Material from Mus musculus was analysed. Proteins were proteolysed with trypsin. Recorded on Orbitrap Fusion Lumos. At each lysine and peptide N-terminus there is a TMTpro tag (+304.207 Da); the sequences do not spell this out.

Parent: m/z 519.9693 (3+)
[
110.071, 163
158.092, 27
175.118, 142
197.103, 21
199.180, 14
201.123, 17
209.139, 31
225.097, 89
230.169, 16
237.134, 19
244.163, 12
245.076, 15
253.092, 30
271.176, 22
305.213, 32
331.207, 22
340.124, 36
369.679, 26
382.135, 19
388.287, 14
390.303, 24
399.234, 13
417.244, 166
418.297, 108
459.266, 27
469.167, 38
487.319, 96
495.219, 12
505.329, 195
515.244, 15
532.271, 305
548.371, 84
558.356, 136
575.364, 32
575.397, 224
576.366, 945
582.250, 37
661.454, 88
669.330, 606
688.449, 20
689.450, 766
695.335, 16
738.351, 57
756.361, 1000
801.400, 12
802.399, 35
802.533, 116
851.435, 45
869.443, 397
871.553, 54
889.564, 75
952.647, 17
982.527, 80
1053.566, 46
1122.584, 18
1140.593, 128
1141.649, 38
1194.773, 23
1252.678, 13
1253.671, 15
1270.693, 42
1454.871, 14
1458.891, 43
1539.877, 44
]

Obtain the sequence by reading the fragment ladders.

Charge 3+ and m/z 519.9693 put the neutral mass of the precursor at 1556.886 Da.

The y series goes from the C-terminus, and its starting value is water plus a proton (19.018):
y1 175.118: +156.100 = R
y3 417.244: +242.126 = maybe E + L/I; order not shown
y4 532.271: +115.027 = D
y5 669.330: +137.059 = H
y6 756.361: +87.031 = S
y7 869.443: +113.082 = L/I
y8 982.527: +113.084 = L/I
y9 1053.566: +71.039 = A
y10 1140.593: +87.027 = S
Last y -> MH+ (whole peptide): 417.30 = L/I with the terminal +304.21

We read the b series from the N-terminus, starting from a proton (1.007):
b1 418.297: +417.290 = L/I with the terminal +304.21
b2 505.329: +87.032 = S
b3 576.366: +71.037 = A
b4 689.450: +113.084 = L/I
b5 802.533: +113.083 = L/I
b6 889.564: +87.031 = S
b8 1141.649: +252.085 = maybe D + H; order not shown
b9 1270.693: +129.044 = E
Last b ion to MH+ minus water: 269.19 = maybe L/I + R; order not shown

Joining the ladders at b 1270.693 and y 175.118: 113.09 = L/I

Matched peptide: LSALLSHDELR. Calculated mass: 1556.885 Da. The steps do not tell L from I, so the letters chosen there are not shown by the ladders.

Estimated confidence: 0.99
Fragment annotation: 175.12: y1, 417.24: y3, 532.27: y4, 669.33: y5, 756.36: y6, 869.44: y7, 982.53: y8, 1053.57: y9, 1140.59: y10, 418.30: b1, 505.33: b2, 576.37: b3, 689.45: b4, 802.53: b5, 889.56: b6, 1141.65: b8, 1270.69: b9, 158.09: y1-NH3, 271.18: y2-NH3, 399.23: y3-H2O, 515.24: y4-NH3, 738.35: y6-H2O, 369.68: y6-H2O++, 851.44: y7-H2O, 1122.58: y10-H2O, 487.32: b2-H2O, 558.36: b3-H2O, 871.55: b6-H2O, 1252.68: b9-H2O, 390.30: a1, 548.37: a3, 661.45: a4, 197.10: int(SH-CO), 201.12: int(LS), 225.10: int(SH), 245.08: int(DE), 253.09: int(HD), 340.12: int(SHD), 382.14: int(HDE), 469.17: int(SHDE), 495.22: int(HDEL), 110.07: imm. H, 305.21: cleaved tag, 1253.67: b9-H2O iso1